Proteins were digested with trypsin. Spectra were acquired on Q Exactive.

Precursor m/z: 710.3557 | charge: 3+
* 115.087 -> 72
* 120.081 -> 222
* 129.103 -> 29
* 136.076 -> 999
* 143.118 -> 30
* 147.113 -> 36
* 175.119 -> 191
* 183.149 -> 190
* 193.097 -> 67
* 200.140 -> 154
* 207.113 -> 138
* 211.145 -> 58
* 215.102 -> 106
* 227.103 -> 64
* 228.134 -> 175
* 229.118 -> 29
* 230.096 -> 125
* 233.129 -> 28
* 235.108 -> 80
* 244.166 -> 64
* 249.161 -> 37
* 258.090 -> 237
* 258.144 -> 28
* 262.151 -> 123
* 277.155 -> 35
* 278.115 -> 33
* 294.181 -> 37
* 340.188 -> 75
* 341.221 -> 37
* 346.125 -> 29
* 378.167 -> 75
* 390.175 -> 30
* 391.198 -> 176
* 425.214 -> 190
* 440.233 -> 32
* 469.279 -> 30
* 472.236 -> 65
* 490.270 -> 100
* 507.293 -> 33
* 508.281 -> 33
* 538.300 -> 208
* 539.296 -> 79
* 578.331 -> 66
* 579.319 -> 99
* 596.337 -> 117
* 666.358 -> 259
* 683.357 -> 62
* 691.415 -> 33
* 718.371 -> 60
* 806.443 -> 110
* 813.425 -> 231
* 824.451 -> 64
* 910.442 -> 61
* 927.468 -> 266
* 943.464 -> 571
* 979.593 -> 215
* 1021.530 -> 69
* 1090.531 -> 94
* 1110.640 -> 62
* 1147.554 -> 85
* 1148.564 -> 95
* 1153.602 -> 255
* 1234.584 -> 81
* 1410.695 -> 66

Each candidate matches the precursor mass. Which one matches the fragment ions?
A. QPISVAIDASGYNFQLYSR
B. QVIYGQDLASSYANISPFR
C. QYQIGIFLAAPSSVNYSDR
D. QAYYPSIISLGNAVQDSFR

A, QPISVAIDASGYNFQLYSR. Matching the b and y ions to the spectrum gives 12 for A, 3 for B, 1 for C and 1 for D.

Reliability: highly likely, 90%
Annotation: 175.119 (y1), 262.151 (y2), 425.214 (y3), 538.300 (y4), 666.358 (y5), 813.425 (y6), 927.468 (y7), 1090.531 (y8), 1147.554 (y9), 1234.584 (y10), 596.337 (b6), 824.451 (b8), 910.442 (y7-NH3), 507.293 (b5-H2O), 508.281 (b5-NH3), 578.331 (b6-H2O), 579.319 (b6-NH3), 691.415 (b7-H2O), 806.443 (b8-H2O), 1021.530 (b11-H2O), 183.149 (internal-PI-CO), 211.145 (internal-PI), 229.118 (internal-ID), 249.161 (internal-LY-CO), 258.144 (internal-SVA), 277.155 (internal-LY), 278.115 (internal-YN), 390.175 (internal-NFQ), 120.081 (imm. F), 136.076 (imm. Y), 1148.564 (y9 isotope)